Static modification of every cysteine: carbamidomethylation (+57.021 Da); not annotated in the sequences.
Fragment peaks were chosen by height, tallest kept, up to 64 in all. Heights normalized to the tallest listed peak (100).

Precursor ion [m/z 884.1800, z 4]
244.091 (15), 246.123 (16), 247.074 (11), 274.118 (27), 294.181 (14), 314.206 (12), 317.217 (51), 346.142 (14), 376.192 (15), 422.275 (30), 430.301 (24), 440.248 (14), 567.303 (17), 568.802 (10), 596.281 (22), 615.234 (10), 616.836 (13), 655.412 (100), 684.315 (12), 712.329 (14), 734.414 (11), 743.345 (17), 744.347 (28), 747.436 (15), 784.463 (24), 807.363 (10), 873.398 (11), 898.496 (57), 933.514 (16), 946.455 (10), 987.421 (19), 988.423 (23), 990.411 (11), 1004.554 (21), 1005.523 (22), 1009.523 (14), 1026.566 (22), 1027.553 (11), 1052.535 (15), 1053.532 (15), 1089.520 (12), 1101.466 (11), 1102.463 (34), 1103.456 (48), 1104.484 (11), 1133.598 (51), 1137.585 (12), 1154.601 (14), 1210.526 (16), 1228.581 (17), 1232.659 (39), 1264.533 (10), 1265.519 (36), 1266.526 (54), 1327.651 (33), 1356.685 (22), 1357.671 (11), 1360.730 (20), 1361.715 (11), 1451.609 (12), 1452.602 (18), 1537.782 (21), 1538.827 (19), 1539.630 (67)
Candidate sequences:
1) KPPVPLDWAEVQSQ[Deamidated]GEETNASDQQNEPQLGLK, 45%
2) KPPVPLDWAEVQ[Deamidated]SQGEETNASDQQNEPQLGLK, 40%
3) KPPVPLDWAEVQSQGEETN[Deamidated]ASDQQNEPQLGLK, 10%
The peaks do not settle the modification site.
Measured neutral mass: 3532.691 Da
Interpreted peaks (top candidate): 317.217 is y3 | 430.301 is y4 | 655.412 is y6 | 784.463 is y7 | 898.496 is y8 | 1026.566 is y9 | 1154.601 is y10 | 1356.685 is y12 | 422.275 is b4 | 747.436 is b7 | 933.514 is b8 | 1004.554 is b9 | 1133.598 is b10 | 567.303 is b10 2+ | 1232.659 is b11 | 616.836 is b11 2+ | 1360.730 is b12 | 946.455 is b17 2+ | 1089.520 is b20 2+ | 1009.523 is y9-NH3 | 1137.585 is y10-NH3 | 568.802 is y10-H2O 2+ | 244.091 is DQ internal | 294.181 is PPV internal | 712.329 is PLDWAE internal

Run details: Sample organism: Homo sapiens. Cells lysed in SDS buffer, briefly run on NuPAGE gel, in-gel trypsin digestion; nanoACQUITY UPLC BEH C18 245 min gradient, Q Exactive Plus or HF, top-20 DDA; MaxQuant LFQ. The sample: material: cultured cells; medium: RPMI 1640 with 10% fetal calf serum. The proteins had been digested by trypsin. Fragmentation technique: HCD.